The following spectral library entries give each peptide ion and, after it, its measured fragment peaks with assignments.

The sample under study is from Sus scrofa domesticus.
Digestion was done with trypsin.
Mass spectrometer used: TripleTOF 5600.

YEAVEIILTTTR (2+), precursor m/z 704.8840
> 1327.620[15.8]
> 1326.578[53.9]
> 1308.547[20.1]
> 1116.676[91.7] "y10"
> 1096.552[23.1]
> 1058.468[61.5]
> 1045.628[100.0] "y9"
> 961.429[30.8]
> 946.548[82.5] "y8"
> 931.511[23.1] "b8"
> 819.413[23.1]
> 817.509[52.7] "y7"
> 814.349[23.1]
> 786.405[38.9]
> 743.307[52.7]
> 672.287[38.5]
> 664.296[60.9]
> 645.321[23.1]
> 591.341[60.4] "y5"
> 509.245[23.1]
> 497.208[23.1]
> 478.252[38.5]
> 463.217[30.8] "b4"
> 444.224[46.6]
> 435.226[23.1] "a4"
> 416.238[23.1]
> 364.151[38.5] "b3"
> 331.151[23.1]
> 293.121[53.9]
> 265.118[69.2] "a2"
> 254.154[15.4]
> 247.140[15.4]
> 227.173[23.1]
> 212.099[15.4]
> 202.079[15.4]
> 201.127[15.4]
> 175.122[15.4] "y1"
> 171.115[15.4]
> 136.078[30.8] "Imm-Y"
> 120.081[15.4]
Certainty: 0.90